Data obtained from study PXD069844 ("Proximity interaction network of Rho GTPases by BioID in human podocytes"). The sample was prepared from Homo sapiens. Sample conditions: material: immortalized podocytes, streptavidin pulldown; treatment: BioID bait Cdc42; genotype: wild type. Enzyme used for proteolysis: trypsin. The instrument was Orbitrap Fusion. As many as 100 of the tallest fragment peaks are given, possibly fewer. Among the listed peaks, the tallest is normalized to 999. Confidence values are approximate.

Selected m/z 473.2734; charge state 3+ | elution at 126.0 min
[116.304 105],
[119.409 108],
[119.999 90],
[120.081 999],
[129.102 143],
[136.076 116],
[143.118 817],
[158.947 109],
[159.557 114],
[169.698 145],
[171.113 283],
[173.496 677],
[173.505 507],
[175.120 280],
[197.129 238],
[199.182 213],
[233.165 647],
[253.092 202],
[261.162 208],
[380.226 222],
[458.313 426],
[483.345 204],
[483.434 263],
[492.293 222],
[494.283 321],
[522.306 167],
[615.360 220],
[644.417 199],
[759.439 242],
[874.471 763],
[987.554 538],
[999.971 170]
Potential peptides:
* GLFIIDDK(+58.01)GILR (confidence 75%)
Fragment matches: imm. F = 120.081; a2 = 143.118; b2 = 171.113; y1 = 175.120; internal LF-28 = 233.165; internal LF = 261.162; y6^2+ = 380.226; y4 = 458.313; y8^2+ = 494.283; y10-18^2+ = 615.360; y5 = 644.417; y6 = 759.439; y7 = 874.471; y8 = 987.554